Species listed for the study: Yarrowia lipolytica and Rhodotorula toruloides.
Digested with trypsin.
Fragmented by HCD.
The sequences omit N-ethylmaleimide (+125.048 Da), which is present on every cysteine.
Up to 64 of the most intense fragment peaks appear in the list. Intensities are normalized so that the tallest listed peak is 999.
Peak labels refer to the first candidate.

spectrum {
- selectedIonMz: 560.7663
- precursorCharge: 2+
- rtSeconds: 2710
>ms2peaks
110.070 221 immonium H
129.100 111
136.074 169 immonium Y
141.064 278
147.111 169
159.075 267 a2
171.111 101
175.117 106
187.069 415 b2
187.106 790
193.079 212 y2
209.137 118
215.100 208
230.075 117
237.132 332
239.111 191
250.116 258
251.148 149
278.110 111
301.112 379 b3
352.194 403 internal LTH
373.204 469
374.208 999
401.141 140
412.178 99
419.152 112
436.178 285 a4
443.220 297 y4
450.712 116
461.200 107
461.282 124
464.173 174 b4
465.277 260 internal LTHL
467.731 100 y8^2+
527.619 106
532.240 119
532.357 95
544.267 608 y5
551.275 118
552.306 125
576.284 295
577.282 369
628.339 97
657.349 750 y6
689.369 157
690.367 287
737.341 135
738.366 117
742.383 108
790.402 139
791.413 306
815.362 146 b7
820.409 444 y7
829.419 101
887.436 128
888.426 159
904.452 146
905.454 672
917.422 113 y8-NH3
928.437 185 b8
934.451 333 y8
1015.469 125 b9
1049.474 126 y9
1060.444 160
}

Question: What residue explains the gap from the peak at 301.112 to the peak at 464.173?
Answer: They sit 163.061 apart, and that matches tyrosine (Y) (residue mass 163.063).

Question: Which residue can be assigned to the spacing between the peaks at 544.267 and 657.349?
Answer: Here the gap is 113.082, a match for leucine or isoleucine (L/I) with its residue mass of 113.084.

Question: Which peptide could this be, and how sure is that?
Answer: ADNYLTHLSS, probability 99%

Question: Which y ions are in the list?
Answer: y2, y4, y5, y6, y7, y8 and y9.